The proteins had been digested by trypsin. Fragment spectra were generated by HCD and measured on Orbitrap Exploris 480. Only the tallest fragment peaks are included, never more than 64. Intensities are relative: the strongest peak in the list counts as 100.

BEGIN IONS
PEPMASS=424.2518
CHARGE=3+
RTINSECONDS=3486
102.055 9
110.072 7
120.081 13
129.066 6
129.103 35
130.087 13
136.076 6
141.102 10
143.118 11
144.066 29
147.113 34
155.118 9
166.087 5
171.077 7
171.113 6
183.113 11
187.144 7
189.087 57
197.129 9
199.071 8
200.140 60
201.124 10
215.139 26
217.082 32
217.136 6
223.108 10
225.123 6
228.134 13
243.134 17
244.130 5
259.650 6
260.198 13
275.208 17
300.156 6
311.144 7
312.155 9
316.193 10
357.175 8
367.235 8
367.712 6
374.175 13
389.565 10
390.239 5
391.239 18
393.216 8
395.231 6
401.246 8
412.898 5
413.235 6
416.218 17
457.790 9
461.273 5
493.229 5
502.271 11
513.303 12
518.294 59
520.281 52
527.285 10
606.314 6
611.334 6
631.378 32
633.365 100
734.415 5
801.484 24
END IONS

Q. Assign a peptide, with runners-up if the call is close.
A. NIEIGIIGADKK, 0.99

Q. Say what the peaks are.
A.
y1: 147.113
y2: 275.208
y3: 390.239
y4: 461.273
y5: 518.294
y5²⁺: 259.650
y6: 631.378
y6²⁺: 316.193
y8: 801.484
y8²⁺: 401.246
y9²⁺: 457.790
b2: 228.134
b3: 357.175
b5: 527.285
y1-H2O: 129.103
y1-NH3: 130.087
y10-H2O²⁺: 513.303
a2: 200.140
EIG internal: 300.156
imm(E): 102.055

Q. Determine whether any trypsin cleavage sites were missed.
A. The sequence shows 1: after K11.

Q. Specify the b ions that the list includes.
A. b2, b3 and b5.

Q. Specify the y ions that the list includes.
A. y1, y2, y3, y4, y5, y6, y8 and y9.

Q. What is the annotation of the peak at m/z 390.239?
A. Peak m/z 390.239 -> y3: the last 3 residues (DKK), charge 1+.